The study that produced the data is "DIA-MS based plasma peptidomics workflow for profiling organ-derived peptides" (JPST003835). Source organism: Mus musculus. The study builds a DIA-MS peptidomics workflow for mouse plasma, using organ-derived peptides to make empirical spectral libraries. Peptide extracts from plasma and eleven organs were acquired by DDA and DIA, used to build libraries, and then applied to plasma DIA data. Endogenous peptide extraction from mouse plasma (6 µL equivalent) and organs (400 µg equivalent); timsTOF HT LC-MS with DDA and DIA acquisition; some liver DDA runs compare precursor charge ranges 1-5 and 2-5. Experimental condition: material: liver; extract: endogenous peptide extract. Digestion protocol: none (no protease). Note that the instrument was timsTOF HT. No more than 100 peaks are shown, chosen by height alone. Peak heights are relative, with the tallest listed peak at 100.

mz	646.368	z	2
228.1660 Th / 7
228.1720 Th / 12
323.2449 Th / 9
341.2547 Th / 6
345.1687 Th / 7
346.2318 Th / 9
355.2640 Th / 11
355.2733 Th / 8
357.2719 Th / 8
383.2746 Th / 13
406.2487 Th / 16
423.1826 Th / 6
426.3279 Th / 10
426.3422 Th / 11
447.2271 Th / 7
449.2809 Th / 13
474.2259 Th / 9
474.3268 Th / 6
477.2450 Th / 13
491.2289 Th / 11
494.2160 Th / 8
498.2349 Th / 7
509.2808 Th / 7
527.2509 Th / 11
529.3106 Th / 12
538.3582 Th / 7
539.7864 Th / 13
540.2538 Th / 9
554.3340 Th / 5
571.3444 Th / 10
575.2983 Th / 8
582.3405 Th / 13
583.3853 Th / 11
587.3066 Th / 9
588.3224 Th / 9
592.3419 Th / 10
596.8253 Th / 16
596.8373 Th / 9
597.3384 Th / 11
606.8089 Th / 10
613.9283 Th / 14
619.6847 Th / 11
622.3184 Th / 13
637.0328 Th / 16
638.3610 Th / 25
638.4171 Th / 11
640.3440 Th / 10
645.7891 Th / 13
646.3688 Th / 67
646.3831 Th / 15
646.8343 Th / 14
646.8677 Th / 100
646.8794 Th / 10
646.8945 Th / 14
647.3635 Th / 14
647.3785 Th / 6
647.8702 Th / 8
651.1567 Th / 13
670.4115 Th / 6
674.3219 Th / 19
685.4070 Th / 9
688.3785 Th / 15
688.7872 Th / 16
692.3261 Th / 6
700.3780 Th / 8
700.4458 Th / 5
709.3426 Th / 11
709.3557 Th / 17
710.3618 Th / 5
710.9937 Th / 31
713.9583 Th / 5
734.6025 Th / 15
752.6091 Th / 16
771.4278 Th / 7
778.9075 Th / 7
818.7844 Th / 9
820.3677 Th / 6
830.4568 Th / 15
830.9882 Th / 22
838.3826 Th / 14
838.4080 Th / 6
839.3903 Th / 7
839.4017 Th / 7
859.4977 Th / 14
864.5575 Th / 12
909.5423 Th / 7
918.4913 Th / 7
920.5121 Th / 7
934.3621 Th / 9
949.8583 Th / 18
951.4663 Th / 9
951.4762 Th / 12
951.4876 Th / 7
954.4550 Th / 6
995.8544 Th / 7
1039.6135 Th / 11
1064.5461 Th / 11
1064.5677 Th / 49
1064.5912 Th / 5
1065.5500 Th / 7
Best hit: VKLIESKEAFQ - confident, 99%
PTMs: none
Chemical formula: C59H98N14O18
Calculated mass: 1290.7184 Da
Intensity explained: 33%
Bonds covered: 7 of 10
Marked peaks: 646.8677 parent++ isotope, 646.3688 parent++, 1064.5677 y9+, 709.3557 y6+, 838.3826 y7+, 647.3635 parent++ 2nd isotope, 622.3184 y5+, 951.4762 y8+, 228.1720 b2+, 597.3384 y10++ isotope, 583.3853 b5+, 323.2449 b3-H2O+, 588.3224 y10-NH3++, 596.8373 y10++, 494.2160 y4+, 647.8702 parent++ 3rd isotope, 839.3903 y7+ isotope, 909.5423 b8-H2O+, 692.3261 y6-NH3+, 341.2547 b3+, 670.4115 b6+, 820.3677 y7-H2O+, 710.3618 y6+ isotope